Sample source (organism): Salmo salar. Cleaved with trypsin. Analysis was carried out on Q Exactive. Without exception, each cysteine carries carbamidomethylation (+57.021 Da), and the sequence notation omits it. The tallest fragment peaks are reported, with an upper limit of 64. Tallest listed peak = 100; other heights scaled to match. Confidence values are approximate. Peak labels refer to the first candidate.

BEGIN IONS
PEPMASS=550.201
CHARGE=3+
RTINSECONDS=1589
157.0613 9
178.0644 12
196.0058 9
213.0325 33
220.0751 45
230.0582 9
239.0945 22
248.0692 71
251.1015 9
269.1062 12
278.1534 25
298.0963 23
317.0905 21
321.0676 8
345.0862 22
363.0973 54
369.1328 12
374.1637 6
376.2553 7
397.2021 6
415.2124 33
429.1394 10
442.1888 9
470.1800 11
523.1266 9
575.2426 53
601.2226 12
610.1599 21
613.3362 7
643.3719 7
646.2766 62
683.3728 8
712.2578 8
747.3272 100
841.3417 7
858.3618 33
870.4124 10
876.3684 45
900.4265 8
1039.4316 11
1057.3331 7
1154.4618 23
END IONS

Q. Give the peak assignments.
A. 747.3272 is y6; 248.0692 is b2; 646.2766 is y5; 363.0973 is int(CSD); 575.2426 is y4; 876.3684 is y7; 220.0751 is a2; 415.2124 is y3; 858.3618 is y7-H2O; 278.1534 is y2; 298.0963 is int(CH); 1154.4618 is y9; 345.0862 is int(CSD-H2O); 610.1599 is b5; 369.1328 is int(ACH); 269.1062 is int(HM); 470.1800 is int(TACH); 1039.4316 is y8; 429.1394 is int(CHM); 523.1266 is int(CCSD); 230.0582 is b2-H2O; 321.0676 is int(CC); 397.2021 is y3-H2O; 374.1637 is y6^2+

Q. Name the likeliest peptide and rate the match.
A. SCCSDYETACHMK - 99%

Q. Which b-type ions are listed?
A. b2 and b5.

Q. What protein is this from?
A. Vitronectin (LOC106581031, A0A1S3NSE7), residues 47 to 59.

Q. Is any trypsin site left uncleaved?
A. No missed sites.

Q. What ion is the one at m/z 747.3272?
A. m/z 747.3272 is identified as y6, representing the last 6 residues (TACHMK), charge 1+.